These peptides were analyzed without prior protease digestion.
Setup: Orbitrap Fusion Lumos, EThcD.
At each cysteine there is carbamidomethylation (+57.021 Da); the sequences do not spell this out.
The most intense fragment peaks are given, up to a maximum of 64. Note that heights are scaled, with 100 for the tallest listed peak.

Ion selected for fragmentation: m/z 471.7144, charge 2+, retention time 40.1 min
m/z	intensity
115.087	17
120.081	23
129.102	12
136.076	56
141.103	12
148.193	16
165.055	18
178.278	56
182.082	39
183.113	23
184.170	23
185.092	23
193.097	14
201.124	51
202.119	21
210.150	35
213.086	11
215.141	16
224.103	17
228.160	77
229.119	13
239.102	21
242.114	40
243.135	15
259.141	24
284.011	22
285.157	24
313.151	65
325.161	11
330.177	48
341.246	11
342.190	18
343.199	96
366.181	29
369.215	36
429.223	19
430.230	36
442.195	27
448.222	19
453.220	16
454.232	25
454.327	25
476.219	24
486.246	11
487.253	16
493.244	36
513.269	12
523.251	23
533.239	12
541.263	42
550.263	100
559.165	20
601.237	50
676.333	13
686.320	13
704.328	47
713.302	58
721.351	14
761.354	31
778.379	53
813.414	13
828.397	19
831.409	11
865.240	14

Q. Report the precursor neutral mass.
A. Multiplying (m/z − 1.00728) by 2 gives a neutral mass of 941.414 Da.

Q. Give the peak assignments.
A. 136.076 [imm. Y] | 182.082 [y1] | 201.124 [a2] | 224.103 [int(PSG-H2O)] | 229.119 [b2] | 239.102 [y2] | 242.114 [int(PSG)] | 313.151 [int(PSGA)] | 342.190 [c3-H] | 343.199 [c3] | 429.223 [c4-H] | 430.230 [c4] | 476.219 [int(PSGAY)] | 486.246 [c5-H] | 487.253 [c5] | 513.269 [a6] | 523.251 [b6-H2O] | 533.239 [int(PSGAYG)] | 541.263 [b6] | 601.237 [z6] | 676.333 [a7] | 686.320 [b7-H2O] | 704.328 [b7] | 721.351 [c7] | 761.354 [b8] | 778.379 [c8]

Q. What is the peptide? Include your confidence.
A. EVPSGAYGY - confident

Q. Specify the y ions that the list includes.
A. y1 and y2.

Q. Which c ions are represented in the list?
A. c3, c4, c5, c7 and c8.

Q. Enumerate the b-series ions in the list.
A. b2, b6, b7 and b8.

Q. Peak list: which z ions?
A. z6.